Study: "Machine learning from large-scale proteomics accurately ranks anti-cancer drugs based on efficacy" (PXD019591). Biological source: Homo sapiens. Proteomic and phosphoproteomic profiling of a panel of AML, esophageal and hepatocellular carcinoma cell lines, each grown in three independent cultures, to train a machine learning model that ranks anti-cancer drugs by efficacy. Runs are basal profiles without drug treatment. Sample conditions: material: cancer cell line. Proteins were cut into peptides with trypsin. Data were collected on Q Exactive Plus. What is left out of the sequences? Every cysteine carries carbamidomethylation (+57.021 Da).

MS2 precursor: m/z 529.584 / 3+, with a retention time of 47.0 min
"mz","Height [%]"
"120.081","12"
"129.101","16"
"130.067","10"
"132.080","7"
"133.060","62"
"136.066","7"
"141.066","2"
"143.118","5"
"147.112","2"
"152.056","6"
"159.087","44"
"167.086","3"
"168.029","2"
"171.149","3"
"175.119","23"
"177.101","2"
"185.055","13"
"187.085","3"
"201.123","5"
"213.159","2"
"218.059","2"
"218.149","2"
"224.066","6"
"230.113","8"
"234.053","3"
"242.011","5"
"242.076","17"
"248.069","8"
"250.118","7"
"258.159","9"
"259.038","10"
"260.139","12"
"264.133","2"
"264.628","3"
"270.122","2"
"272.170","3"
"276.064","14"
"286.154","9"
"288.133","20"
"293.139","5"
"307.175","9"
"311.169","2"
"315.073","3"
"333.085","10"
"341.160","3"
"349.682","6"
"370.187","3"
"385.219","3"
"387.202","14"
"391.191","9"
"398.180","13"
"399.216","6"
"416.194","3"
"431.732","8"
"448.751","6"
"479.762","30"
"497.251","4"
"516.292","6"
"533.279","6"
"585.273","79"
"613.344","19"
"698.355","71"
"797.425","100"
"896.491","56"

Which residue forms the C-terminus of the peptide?
That is arginine (R).

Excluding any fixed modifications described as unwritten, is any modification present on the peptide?
Negative.

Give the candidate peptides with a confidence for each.
DCGATWVVLGHSER (0.99)

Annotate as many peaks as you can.
ion	m/z
y1	175.12
internal VL	213.16
internal CG	218.06
internal GAT	230.11
a2	248.07
internal TW-CO	260.14
y4²⁺	264.63
internal TW-H2O	270.12
b2	276.06
y2-H2O	286.15
internal TW	288.13
y5²⁺	293.14
b3-H2O	315.07
b3	333.09
y6²⁺	349.68
internal WVV	385.22
internal TWV	387.20
y3	391.19
y7²⁺	399.22
internal GATW	416.19
y8²⁺	448.75
y9-NH3²⁺	533.28
y5	585.27
y6	698.36
y7	797.43
y8	896.49